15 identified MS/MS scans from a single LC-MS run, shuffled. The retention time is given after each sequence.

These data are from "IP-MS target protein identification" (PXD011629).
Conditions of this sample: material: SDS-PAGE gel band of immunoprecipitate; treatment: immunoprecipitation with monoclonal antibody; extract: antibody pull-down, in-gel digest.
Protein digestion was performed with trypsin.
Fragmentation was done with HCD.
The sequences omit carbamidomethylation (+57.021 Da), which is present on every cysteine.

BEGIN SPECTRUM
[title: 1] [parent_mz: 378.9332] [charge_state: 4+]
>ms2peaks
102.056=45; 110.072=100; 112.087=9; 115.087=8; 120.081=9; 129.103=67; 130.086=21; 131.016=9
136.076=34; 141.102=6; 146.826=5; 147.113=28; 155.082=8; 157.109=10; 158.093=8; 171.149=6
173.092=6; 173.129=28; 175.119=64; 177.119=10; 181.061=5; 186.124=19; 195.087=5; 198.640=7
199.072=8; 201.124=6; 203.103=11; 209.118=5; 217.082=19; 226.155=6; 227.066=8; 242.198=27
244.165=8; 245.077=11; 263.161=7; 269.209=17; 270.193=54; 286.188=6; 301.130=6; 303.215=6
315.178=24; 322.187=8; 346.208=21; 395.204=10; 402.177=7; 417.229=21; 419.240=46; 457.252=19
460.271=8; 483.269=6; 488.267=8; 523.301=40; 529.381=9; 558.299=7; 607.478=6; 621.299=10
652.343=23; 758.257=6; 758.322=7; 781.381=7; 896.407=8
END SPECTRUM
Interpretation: RLM[Oxidation]AEDEEGYRK (prob. 99%)
Annotated peaks: 102.056 = E immonium, 112.087 = R-NH3 immonium, 129.103 = y1-H2O, 130.086 = y1-NH3, 136.076 = Y immonium, 147.113 = y1, 209.118 = b3++, 242.198 = a2, 270.193 = b2, 286.188 = y2-NH3, 303.215 = y2, 417.229 = b3, 460.271 = a4, 488.267 = b4, 523.301 = y4, 652.343 = y5, 781.381 = y6, 896.407 = y7
Elution time: 22.9 minutes

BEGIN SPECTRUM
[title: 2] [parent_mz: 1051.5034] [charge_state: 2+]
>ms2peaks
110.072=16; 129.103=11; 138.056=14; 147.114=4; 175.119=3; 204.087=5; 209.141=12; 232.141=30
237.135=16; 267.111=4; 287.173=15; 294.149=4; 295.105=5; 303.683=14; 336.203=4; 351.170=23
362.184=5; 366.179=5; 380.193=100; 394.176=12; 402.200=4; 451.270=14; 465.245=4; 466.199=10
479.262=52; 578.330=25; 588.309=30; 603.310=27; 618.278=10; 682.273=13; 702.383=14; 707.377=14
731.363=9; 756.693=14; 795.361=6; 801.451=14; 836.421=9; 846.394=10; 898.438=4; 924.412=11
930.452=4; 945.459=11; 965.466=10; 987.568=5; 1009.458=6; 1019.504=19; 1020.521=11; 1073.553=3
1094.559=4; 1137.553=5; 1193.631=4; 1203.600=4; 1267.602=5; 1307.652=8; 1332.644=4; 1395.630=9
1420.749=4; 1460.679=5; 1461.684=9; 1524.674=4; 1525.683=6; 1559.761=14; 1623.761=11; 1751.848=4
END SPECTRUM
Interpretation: LEHVVEEEKVDISEDGM[Oxidation]K (prob. 99%)
Annotated peaks: 110.072 = H immonium, 129.103 = y1-H2O, 147.114 = y1, 209.141 = internal HV-CO, 237.135 = internal HV, 267.111 = internal EH, 287.173 = y3-CH4SO, 294.149 = y2, 336.203 = internal HVV, 351.170 = y3, 362.184 = b3-H2O, 366.179 = internal EHV, 380.193 = b3, 402.200 = y4-CH4SO, 451.270 = a4, 465.245 = internal EHVV, 466.199 = y4, 479.262 = b4, 578.330 = b5, 588.309 = b10-NH3++, 618.278 = y6-CH4SO, 682.273 = y6, 707.377 = b6, 731.363 = y7-CH4SO, 795.361 = y7, 836.421 = b7, 846.394 = y8-CH4SO, 898.438 = y16-CH4SO++, 930.452 = y16++, 945.459 = y9-CH4SO, 965.466 = b8, 1009.458 = y9, 1019.504 = precursor-CH4SO++, 1073.553 = y10-CH4SO, 1137.553 = y10, 1307.652 = b11, 1395.630 = y12, 1420.749 = b12, 1460.679 = y13-CH4SO, 1524.674 = y13, 1525.683 = y13 iso1, 1559.761 = y14-CH4SO, 1623.761 = y14, 1751.848 = b15
Elution time: 31.3 minutes

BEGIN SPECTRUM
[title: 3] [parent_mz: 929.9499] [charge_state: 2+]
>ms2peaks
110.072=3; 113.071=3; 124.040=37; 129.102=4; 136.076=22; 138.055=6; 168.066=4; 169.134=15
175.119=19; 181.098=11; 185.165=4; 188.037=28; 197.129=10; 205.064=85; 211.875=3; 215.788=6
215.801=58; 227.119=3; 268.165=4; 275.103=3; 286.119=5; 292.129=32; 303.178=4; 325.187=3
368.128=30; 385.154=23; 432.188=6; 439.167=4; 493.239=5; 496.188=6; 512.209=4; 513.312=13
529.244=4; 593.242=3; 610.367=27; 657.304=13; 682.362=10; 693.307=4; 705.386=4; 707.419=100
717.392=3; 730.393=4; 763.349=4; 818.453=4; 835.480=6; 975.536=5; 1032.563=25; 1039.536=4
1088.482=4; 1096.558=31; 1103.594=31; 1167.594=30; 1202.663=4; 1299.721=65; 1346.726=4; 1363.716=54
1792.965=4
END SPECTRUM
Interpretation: GM[Oxidation]YQPVAGGM[Oxidation]QPPPLQR (prob. 99%)
Annotated peaks: 136.076 = Y immonium, 169.134 = internal PV-CO, 175.119 = y1, 197.129 = internal PV, 205.064 = b2, 268.165 = internal PVA, 292.129 = internal YQ, 303.178 = y2, 325.187 = internal QPV, 368.128 = b3, 432.188 = b4-CH4SO, 439.167 = internal M[Oxidation]YQ, 496.188 = b4, 513.312 = y4, 529.244 = b5-CH4SO, 593.242 = b5, 610.367 = y5, 682.362 = y13++, 707.419 = y6, 763.349 = b7, 818.453 = y7-NH3, 835.480 = y7, 975.536 = y9-CH4SO, 1032.563 = y10-CH4SO, 1039.536 = y9, 1088.482 = b11-CH4SO, 1096.558 = y10, 1103.594 = y11-CH4SO, 1167.594 = y11, 1202.663 = y12-CH4SO, 1299.721 = y13-CH4SO, 1363.716 = y13
Elution time: 34.9 minutes

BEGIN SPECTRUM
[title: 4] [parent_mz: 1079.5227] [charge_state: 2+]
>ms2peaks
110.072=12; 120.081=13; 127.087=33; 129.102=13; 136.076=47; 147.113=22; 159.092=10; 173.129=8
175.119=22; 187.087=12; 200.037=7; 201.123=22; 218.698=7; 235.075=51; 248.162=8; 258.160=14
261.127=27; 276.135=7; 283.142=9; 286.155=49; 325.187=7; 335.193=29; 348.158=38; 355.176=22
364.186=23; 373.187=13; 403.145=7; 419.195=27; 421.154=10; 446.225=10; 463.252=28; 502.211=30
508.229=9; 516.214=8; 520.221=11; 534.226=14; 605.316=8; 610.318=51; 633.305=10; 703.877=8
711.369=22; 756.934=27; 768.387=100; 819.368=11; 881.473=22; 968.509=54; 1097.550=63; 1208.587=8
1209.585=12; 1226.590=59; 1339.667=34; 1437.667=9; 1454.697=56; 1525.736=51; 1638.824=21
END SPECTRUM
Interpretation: VWSM[Oxidation]LADLEESLGTFQSTK (prob. 99%)
Annotated peaks: 120.081 = F immonium, 129.102 = y1-H2O, 147.113 = y1, 159.092 = W immonium, 173.129 = internal SL-CO, 201.123 = internal SL, 235.075 = internal SM[Oxidation], 248.162 = y2, 258.160 = a2, 261.127 = internal M[Oxidation]L, 276.135 = internal FQ, 286.155 = b2, 335.193 = y3, 348.158 = internal SM[Oxidation]L, 355.176 = b3-H2O, 373.187 = b3, 403.145 = internal WSM[Oxidation]-H2O, 419.195 = internal SM[Oxidation]LA, 421.154 = internal WSM[Oxidation], 446.225 = y4-NH3, 463.252 = y4, 502.211 = b4-H2O, 520.221 = b4, 605.316 = a5, 610.318 = y5, 633.305 = b5, 711.369 = y6, 768.387 = y7, 819.368 = b7, 881.473 = y8, 968.509 = y9, 1097.550 = y10, 1208.587 = y11-H2O, 1226.590 = y11, 1339.667 = y12, 1437.667 = y13-NH3, 1454.697 = y13, 1525.736 = y14, 1638.824 = y15
Elution time: 59.1 minutes

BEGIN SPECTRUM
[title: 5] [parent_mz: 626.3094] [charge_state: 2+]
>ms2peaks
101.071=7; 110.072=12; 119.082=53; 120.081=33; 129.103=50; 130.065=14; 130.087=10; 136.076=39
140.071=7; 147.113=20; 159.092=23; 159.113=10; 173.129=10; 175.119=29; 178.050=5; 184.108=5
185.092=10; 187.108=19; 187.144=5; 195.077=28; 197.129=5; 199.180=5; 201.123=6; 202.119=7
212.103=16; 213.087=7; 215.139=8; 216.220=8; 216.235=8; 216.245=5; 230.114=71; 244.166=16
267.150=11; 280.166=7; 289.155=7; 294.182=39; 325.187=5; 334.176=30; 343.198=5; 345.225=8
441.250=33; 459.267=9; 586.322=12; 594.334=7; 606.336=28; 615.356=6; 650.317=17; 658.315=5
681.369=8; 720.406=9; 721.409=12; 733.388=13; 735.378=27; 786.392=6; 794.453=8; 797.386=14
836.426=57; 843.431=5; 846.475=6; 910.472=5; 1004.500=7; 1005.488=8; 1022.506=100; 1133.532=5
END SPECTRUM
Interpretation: TQWTEFNGIR (prob. 99%)
Annotated peaks: 101.071 = Q immonium, 120.081 = F immonium, 159.092 = W immonium, 175.119 = y1, 202.119 = a2, 212.103 = b2-H2O, 213.087 = b2-NH3, 230.114 = b2, 345.225 = y3, 459.267 = y4, 606.336 = y5, 735.378 = y6, 836.426 = y7, 1004.500 = y8-H2O, 1005.488 = y8-NH3, 1022.506 = y8, 1133.532 = y9-NH3
Elution time: 41.9 minutes

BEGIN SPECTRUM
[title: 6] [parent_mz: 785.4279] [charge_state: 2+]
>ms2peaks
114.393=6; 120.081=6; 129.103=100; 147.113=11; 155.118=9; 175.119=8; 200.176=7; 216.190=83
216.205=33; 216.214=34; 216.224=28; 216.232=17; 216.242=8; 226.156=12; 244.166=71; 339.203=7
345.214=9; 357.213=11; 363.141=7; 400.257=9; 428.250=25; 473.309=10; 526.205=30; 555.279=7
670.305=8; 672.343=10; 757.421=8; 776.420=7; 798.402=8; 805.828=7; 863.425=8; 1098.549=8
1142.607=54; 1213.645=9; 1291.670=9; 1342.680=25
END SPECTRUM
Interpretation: KVEAPETNIDKTPK (prob. 99%)
Annotated peaks: 129.103 = y1-H2O, 147.113 = y1, 200.176 = a2, 226.156 = y2-H2O, 244.166 = y2, 339.203 = b3-H2O, 345.214 = y3, 357.213 = b3, 400.257 = a4, 428.250 = b4, 473.309 = y4, 555.279 = internal PETNI, 670.305 = internal PETNID, 776.420 = precursor-H2O++, 1142.607 = y10, 1213.645 = y11, 1342.680 = y12
Elution time: 25.7 minutes

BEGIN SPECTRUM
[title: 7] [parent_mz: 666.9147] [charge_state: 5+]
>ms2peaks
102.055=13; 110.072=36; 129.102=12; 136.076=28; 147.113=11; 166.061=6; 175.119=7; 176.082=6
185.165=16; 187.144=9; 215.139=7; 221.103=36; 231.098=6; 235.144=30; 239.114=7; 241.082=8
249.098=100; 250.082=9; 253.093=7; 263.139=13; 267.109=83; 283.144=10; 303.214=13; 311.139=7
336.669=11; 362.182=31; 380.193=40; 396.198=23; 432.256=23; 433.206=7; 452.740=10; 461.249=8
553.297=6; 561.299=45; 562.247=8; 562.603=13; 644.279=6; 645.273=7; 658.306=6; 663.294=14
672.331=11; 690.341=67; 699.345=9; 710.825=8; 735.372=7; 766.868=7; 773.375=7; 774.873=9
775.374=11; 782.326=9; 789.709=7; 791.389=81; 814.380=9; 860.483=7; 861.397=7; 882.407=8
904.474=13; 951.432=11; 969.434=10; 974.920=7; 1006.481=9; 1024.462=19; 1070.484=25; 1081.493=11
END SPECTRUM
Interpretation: EHIVGYHEHDSLLDHKEEEELTEEERK (prob. 99%)
Annotated peaks: 102.055 = a1, 110.072 = H immonium, 129.102 = y1-H2O, 136.076 = Y immonium, 147.113 = y1, 187.144 = internal LT-CO, 215.139 = internal LT, 231.098 = internal TE, 239.114 = a2, 249.098 = b2-H2O, 253.093 = internal HD, 267.109 = b2, 303.214 = y2, 336.669 = y5-H2O++, 362.182 = b3-H2O, 380.193 = b3, 396.198 = y6++, 432.256 = y3, 452.740 = y7++, 461.249 = b4-H2O, 561.299 = y4, 562.603 = y13+++, 672.331 = y5-H2O, 690.341 = y5, 699.345 = b6, 710.825 = y11++, 773.375 = y6-H2O, 774.873 = y12++, 775.374 = y12++ iso1, 791.389 = y6, 814.380 = b14-H2O++, 904.474 = y7, 951.432 = y23+++
Elution time: 33.1 minutes

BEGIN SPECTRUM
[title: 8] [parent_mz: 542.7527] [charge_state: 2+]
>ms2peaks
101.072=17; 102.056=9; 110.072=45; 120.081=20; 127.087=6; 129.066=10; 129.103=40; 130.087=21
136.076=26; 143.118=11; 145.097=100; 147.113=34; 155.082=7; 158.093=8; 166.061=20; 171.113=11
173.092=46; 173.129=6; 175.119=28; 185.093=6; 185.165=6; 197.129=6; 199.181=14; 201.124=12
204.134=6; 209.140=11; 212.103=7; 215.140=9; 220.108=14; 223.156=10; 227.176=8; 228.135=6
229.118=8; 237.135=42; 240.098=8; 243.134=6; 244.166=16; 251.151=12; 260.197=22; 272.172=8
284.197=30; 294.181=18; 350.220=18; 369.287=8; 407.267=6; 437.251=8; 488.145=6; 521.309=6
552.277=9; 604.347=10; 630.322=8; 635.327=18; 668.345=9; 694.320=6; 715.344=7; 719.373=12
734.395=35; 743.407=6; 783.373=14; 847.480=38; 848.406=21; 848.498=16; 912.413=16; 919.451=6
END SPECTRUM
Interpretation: TAEDM[Oxidation]NLFK (prob. 99%)
Annotated peaks: 102.056 = E immonium, 120.081 = F immonium, 129.103 = y1-H2O, 130.087 = y1-NH3, 145.097 = a2, 147.113 = y1, 155.082 = b2-H2O, 173.092 = b2, 294.181 = y2, 407.267 = y3, 521.309 = y4, 604.347 = y5-CH4SO, 668.345 = y5, 719.373 = y6-CH4SO, 783.373 = y6, 912.413 = y7, 919.451 = y8-CH4SO
Elution time: 32.7 minutes

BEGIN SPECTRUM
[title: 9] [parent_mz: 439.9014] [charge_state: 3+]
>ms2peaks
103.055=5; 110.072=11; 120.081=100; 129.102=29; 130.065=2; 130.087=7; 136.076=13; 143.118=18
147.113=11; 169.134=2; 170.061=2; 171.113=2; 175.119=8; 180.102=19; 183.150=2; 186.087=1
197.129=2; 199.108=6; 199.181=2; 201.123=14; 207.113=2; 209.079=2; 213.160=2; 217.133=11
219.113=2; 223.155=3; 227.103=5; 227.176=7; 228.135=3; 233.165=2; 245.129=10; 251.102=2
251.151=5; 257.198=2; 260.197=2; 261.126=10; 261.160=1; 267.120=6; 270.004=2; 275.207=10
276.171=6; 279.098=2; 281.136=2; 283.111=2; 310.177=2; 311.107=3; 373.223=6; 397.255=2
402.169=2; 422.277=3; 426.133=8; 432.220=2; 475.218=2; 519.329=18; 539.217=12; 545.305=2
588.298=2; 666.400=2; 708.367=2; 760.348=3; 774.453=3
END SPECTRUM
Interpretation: IM[Oxidation]YDIFPFKK (prob. 99%)
Annotated peaks: 120.081 = F immonium, 129.102 = y1-H2O, 130.087 = y1-NH3, 136.076 = Y immonium, 147.113 = y1, 197.129 = b2-CH4SO, 217.133 = internal FP-CO, 233.165 = internal IF-CO, 245.129 = internal FP, 251.102 = internal YD-CO, 257.198 = y2-H2O, 261.126 = b2, 261.160 = internal IF, 275.207 = y2, 276.171 = internal FK, 279.098 = internal YD, 283.111 = internal M[Oxidation]Y-CO, 311.107 = internal M[Oxidation]Y, 373.223 = internal PFK, 422.277 = y3, 426.133 = internal M[Oxidation]YD, 475.218 = b4-CH4SO, 519.329 = y4, 539.217 = b4, 666.400 = y5
Elution time: 47.5 minutes

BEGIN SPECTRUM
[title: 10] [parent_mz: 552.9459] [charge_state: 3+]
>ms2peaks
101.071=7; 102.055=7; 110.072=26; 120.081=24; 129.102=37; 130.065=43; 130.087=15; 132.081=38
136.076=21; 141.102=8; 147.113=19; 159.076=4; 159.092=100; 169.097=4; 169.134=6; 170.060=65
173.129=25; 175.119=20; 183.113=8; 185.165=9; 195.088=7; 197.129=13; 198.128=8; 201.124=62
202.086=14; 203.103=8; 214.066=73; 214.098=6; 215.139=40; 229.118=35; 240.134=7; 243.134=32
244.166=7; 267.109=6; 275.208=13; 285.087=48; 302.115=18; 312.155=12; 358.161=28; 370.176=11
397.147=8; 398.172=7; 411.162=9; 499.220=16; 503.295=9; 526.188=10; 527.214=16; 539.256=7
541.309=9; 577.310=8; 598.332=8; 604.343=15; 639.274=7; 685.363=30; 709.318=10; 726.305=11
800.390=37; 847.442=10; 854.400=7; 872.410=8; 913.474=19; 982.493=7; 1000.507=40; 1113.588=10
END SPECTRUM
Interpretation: WDLEISLDSGHEKK (prob. 99%)
Annotated peaks: 102.055 = E immonium, 110.072 = H immonium, 129.102 = y1-H2O, 130.087 = y1-NH3, 147.113 = y1, 159.092 = W immonium, 275.208 = y2, 302.115 = b2, 358.161 = internal DLE, 397.147 = internal DSGH, 411.162 = internal SGHE, 541.309 = y4, 598.332 = y5, 685.363 = y6, 800.390 = y7, 913.474 = y8, 982.493 = y9-H2O, 1000.507 = y9, 1113.588 = y10
Elution time: 43.4 minutes

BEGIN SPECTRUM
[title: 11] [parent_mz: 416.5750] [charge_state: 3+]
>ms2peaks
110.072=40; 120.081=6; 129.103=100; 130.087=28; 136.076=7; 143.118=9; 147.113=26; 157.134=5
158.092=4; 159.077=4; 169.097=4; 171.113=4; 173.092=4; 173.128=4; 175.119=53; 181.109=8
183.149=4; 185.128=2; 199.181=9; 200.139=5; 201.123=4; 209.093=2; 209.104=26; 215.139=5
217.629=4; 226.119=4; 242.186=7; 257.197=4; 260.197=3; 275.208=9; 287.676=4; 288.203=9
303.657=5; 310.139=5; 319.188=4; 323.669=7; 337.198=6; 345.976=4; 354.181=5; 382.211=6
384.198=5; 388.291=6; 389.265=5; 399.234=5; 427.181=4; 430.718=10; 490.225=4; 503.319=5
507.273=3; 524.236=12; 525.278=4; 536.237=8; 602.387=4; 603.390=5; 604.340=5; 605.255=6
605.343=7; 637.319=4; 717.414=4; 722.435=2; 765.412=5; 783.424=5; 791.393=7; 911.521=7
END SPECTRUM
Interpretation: HAKPPDVDLKK (prob. 99%)
Annotated peaks: 110.072 = H immonium, 129.103 = y1-H2O, 130.087 = y1-NH3, 147.113 = y1, 181.109 = a2, 209.104 = b2, 217.629 = b4++, 257.197 = y2-H2O, 275.208 = y2, 310.139 = internal PPD, 319.188 = b3-H2O, 323.669 = b6++, 337.198 = b3, 388.291 = y3, 427.181 = internal PDVD, 430.718 = b8++, 503.319 = y4, 524.236 = internal PPDVD, 602.387 = y5, 637.319 = internal PPDVDL, 717.414 = y6, 911.521 = y8
Elution time: 23.9 minutes

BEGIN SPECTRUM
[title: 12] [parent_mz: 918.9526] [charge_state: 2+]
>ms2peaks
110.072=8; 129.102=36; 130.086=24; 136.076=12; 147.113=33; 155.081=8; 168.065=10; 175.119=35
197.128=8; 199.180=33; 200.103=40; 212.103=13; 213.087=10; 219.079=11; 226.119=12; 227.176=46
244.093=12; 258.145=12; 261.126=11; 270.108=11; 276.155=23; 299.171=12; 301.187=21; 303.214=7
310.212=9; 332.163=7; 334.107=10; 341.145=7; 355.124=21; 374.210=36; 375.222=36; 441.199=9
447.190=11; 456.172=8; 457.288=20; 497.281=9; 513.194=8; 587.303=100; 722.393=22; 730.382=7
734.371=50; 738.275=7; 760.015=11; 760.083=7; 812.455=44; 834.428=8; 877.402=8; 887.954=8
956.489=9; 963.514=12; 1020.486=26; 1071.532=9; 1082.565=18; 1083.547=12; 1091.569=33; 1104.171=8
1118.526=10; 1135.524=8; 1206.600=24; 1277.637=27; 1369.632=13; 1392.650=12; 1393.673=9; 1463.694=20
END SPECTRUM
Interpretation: ILM[Oxidation]ADADGATKFPDVEK (prob. 99%)
Annotated peaks: 129.102 = y1-H2O, 130.086 = y1-NH3, 147.113 = y1, 199.180 = a2, 213.087 = internal PD, 219.079 = internal M[Oxidation]A, 227.176 = b2, 244.093 = internal ADG, 258.145 = y2-H2O, 261.126 = internal LM[Oxidation], 276.155 = y2, 301.187 = internal ATK, 310.212 = b3-CH4SO, 332.163 = internal LM[Oxidation]A, 334.107 = internal M[Oxidation]AD, 374.210 = b3, 375.222 = y3, 441.199 = internal PDVE, 447.190 = internal LM[Oxidation]AD, 587.303 = y5, 734.371 = y6, 963.514 = y8, 1091.569 = y10, 1206.600 = y11, 1277.637 = y12, 1463.694 = y14
Elution time: 37.5 minutes

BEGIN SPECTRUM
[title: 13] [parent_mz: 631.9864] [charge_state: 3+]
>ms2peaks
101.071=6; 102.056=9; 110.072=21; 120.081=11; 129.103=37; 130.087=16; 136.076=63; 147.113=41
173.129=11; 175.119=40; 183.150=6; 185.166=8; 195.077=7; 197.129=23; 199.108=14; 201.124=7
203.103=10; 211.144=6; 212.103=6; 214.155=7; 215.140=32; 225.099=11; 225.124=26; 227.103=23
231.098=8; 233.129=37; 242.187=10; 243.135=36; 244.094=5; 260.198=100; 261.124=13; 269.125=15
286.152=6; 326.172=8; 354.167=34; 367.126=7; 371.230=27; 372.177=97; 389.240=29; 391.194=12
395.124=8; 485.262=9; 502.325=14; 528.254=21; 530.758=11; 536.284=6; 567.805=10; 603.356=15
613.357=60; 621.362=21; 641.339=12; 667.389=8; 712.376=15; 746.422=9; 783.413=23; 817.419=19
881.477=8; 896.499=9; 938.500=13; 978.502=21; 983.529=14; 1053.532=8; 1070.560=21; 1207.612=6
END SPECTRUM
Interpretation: YPPELSHSSLAALHSER (prob. 99%)
Annotated peaks: 102.056 = E immonium, 110.072 = H immonium, 136.076 = Y immonium, 175.119 = y1, 233.129 = a2, 261.124 = b2, 286.152 = y2-H2O, 391.194 = y3, 528.254 = y4, 641.339 = y5, 712.376 = y6, 783.413 = y7, 817.419 = y15++, 896.499 = y8, 983.529 = y9, 1053.532 = y10-NH3, 1070.560 = y10, 1207.612 = y11
Elution time: 36.9 minutes

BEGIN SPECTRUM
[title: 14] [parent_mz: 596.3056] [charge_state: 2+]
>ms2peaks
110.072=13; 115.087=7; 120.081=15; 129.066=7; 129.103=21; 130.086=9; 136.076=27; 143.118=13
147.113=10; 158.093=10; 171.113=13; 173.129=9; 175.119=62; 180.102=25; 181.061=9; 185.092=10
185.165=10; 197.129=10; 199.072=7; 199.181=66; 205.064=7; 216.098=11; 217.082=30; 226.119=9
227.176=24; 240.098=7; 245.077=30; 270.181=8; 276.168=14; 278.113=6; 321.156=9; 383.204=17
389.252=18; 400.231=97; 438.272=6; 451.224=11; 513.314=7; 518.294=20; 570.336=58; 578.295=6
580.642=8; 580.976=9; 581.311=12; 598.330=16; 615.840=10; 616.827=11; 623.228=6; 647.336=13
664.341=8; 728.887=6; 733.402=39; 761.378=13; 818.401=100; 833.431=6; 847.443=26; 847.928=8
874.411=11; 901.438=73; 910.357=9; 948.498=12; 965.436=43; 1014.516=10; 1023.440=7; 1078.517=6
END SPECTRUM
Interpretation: ILM[Oxidation]GNEELTR (prob. 99%)
Annotated peaks: 158.093 = y1-NH3, 175.119 = y1, 199.181 = a2, 227.176 = b2, 276.168 = y2, 389.252 = y3, 518.294 = y4, 647.336 = y5, 761.378 = y6, 818.401 = y7, 901.438 = y8-CH4SO, 965.436 = y8, 1014.516 = y9-CH4SO, 1078.517 = y9
Looks chimeric with: DETNYGIPQR (2+), giving 245.077 = b2, 400.231 = y3, 513.314 = y4, 570.336 = y5, 623.228 = b5, 733.402 = y6, 847.443 = y7
Elution time: 30.7 minutes

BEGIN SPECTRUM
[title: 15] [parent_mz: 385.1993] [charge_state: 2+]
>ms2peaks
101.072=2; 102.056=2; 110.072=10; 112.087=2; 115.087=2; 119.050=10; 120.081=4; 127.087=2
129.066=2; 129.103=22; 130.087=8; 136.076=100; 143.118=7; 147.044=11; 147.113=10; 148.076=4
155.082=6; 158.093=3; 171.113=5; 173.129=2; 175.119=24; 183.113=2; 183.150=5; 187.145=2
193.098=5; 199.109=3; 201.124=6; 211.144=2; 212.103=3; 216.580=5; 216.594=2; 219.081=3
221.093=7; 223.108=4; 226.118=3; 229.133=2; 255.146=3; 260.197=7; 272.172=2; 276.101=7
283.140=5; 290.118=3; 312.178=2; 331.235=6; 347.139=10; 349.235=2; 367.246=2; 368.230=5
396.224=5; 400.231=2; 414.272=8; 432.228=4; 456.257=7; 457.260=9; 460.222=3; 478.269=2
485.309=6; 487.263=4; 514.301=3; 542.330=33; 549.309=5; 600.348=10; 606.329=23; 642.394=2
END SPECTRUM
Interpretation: YGAM[Oxidation]ALK (prob. 99%)
Annotated peaks: 129.103 = y1-H2O, 130.087 = y1-NH3, 136.076 = Y immonium, 147.113 = y1, 193.098 = a2, 221.093 = b2, 260.197 = y2, 276.101 = internal GAM[Oxidation], 290.118 = internal AM[Oxidation]A, 331.235 = y3, 347.139 = internal GAM[Oxidation]A, 414.272 = y4-CH4SO, 478.269 = y4, 485.309 = y5-CH4SO, 542.330 = y6-CH4SO, 549.309 = y5, 606.329 = y6
Elution time: 24.8 minutes